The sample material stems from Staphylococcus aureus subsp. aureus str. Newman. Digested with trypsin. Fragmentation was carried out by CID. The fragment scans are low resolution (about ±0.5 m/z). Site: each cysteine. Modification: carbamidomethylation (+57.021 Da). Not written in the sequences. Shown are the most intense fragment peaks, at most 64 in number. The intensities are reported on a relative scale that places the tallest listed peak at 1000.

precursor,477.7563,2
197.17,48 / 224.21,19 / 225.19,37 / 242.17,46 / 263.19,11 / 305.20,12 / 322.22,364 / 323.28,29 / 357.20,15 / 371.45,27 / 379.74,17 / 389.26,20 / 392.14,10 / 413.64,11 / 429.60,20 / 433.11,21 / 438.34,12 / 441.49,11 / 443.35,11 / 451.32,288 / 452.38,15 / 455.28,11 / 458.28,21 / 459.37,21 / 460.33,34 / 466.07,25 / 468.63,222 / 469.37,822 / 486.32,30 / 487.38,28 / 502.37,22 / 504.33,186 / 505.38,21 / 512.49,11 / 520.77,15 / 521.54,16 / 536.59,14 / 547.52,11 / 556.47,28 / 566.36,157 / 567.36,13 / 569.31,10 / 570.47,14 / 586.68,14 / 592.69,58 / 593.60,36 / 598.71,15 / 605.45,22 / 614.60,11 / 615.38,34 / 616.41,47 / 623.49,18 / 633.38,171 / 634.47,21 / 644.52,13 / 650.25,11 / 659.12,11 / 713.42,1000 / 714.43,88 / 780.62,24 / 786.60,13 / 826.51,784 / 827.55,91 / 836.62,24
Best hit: KLFDEFR, 0.99
Elemental formula: C45H67N11O12
Theoretical neutral mass: 953.4971 Da
Share of listed intensity explained: 70%
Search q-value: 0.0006
Protein match: UPF0342 protein NWMN_1737 (NWMN_1737, A6QI27)
Residues: 40-46
Neutral mass: 953.498 Da
Residues whose order the peaks leave open: F6-R7
Assigned peaks:
m/z 225.19: b2-NH3
m/z 242.17: b2
m/z 322.22: y2
m/z 371.45: b3-H2O
m/z 389.26: b3
m/z 451.32: y3
m/z 452.38: y3 13C
m/z 468.63: precursor-H2O++
m/z 486.32: b4-H2O
m/z 504.33: b4
m/z 505.38: b4 13C
m/z 566.36: y4
m/z 567.36: y4 13C
m/z 605.45: a5
m/z 615.38: b5-H2O
m/z 616.41: b5-NH3
m/z 633.38: b5
m/z 634.47: b5 13C
m/z 713.42: y5
m/z 714.43: y5 13C
m/z 826.51: y6
m/z 827.55: y6 13C